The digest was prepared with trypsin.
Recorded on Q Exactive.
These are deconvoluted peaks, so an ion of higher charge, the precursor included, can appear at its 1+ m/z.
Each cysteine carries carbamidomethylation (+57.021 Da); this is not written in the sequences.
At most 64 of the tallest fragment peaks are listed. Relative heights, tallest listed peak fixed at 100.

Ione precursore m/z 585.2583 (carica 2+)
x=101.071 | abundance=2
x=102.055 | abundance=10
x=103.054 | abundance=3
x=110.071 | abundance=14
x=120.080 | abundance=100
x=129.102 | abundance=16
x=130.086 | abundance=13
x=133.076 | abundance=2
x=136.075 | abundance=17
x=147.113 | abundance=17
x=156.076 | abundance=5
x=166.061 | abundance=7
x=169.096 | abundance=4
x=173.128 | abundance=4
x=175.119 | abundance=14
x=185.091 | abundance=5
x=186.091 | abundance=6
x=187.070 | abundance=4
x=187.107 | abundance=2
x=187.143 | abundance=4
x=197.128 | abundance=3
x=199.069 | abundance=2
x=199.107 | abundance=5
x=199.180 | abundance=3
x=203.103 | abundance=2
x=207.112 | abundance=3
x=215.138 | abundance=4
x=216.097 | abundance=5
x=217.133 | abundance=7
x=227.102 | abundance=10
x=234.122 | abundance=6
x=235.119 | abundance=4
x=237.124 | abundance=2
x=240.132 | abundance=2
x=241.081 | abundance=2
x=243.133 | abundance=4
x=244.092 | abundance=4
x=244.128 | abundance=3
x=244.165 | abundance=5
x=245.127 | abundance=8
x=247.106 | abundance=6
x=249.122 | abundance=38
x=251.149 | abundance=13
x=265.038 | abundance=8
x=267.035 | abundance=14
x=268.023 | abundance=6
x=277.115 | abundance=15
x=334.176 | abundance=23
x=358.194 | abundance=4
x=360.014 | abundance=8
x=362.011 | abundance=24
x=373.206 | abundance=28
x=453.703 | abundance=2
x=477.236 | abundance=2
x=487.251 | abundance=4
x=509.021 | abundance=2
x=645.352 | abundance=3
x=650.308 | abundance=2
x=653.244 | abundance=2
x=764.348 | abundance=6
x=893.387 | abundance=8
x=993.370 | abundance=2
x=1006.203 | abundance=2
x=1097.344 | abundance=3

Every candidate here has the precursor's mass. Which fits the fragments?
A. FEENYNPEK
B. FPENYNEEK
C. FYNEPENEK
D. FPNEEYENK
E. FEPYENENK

Result: A, FEENYNPEK.

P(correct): 99%
Explained peaks:
ion	m/z
E immonium	102.055
F immonium	120.080
y1-H2O	129.102
y1-NH3	130.086
Y immonium	136.075
y1	147.113
PE-CO internal	199.107
EN-CO internal	216.097
PE internal	227.102
y4-H2O²⁺	235.119
EN internal	244.092
y4²⁺	244.128
a2	249.122
b2	277.115
y3	373.206
y4	487.251
y5	650.308
y6	764.348
y7	893.387